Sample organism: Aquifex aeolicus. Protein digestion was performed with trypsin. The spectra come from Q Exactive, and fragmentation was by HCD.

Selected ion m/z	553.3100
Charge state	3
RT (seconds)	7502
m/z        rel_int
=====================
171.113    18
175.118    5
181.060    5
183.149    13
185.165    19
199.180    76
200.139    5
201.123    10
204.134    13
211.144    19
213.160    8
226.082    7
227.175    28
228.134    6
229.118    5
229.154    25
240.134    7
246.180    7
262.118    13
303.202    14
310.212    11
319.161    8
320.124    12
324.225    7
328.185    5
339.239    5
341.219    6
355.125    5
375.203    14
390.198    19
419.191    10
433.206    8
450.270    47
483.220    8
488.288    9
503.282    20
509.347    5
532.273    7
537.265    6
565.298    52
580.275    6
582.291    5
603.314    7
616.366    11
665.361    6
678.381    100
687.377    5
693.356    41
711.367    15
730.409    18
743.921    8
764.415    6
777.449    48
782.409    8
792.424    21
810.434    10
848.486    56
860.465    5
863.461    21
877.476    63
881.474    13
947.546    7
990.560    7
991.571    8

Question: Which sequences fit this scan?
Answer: ENEKPLVAVIDFGVK
Posterior probability: 99%
Lower-ranked matches: nothing close

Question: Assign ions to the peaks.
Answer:
mz,ion
171.113,int VA
183.149,int PL-28
185.165,int LV-28
201.123,int ID-28
211.144,int PL
213.160,int LV
226.082,b2-18
229.118,int ID
229.154,y2-17
246.180,y2
303.202,y3
310.212,int PLV
320.124,int DFG
328.185,int VID
339.239,int KPL
355.125,b3-18
419.191,int DFGV
433.206,int IDFG
450.270,y4
483.220,b4-18
565.298,y5
580.275,b5-18
678.381,y6
693.356,b6-18
711.367,b6
777.449,y7
792.424,b7-18
810.434,b7
848.486,y8
863.461,b8-18
881.474,b8
947.546,y9
Another precursor seems to contribute: IIFNLIADGK (2+), giving y2 204.134, b2 227.175, y3 319.161, y4 390.198, b4 488.288, y5 503.282, y6 616.366, y7 730.409, y8 877.476, y9 990.560